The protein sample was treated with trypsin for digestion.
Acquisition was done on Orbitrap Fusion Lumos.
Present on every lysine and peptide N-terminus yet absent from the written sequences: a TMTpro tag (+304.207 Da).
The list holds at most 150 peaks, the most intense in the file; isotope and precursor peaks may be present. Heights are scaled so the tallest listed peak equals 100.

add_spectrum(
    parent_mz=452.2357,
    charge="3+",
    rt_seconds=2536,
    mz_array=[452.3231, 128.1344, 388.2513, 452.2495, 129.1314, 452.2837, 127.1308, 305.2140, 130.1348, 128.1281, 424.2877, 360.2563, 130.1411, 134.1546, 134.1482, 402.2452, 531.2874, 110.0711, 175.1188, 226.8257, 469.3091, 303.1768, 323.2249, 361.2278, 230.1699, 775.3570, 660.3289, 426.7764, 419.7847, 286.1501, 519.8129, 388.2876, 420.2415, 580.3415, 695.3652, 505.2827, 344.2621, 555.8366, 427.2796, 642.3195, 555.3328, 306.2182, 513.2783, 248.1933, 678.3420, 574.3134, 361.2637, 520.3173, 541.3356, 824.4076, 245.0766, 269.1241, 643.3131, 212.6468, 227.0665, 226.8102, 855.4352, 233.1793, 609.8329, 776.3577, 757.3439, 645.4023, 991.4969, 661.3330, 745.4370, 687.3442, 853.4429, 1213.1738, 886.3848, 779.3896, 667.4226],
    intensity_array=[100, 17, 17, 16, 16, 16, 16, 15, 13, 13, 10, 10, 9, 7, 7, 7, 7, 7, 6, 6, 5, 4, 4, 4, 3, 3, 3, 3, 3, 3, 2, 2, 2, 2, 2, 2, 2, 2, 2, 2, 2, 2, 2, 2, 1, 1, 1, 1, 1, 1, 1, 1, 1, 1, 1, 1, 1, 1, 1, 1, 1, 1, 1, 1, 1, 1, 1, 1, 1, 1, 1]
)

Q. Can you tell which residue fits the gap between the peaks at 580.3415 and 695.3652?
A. The residue mass of aspartate (D) is 115.0269, which matches the gap of 115.0237.

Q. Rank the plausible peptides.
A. FQDEEVQR (confidence 99%)

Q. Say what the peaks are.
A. 127.1308 tag reporter, 128.1281 tag reporter, 128.1344 tag reporter, 129.1314 tag reporter, 130.1348 tag reporter, 130.1411 tag reporter, 134.1482 tag reporter, 134.1546 tag reporter, 175.1188 y1, 286.1501 y2-17, 303.1768 y2, 305.2140 intact tag, 306.2182 intact tag isotope, 402.2452 y3, 424.2877 a1, 513.2783 y4-18, 531.2874 y4, 580.3415 b2, 642.3195 y5-18, 660.3289 y5, 661.3330 y5 isotope, 678.3420 b3-17, 695.3652 b3, 757.3439 y6-18, 775.3570 y6, 776.3577 y6 isotope, 824.4076 b4, 886.3848 y7-17

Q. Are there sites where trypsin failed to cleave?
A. Zero missed sites.

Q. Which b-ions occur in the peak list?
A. b2, b3 and b4.

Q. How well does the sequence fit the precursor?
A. The mass error is +0.2 ppm, as the calculated m/z is 452.2356.

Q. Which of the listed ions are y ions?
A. y1, y2, y3, y4, y5 and y6.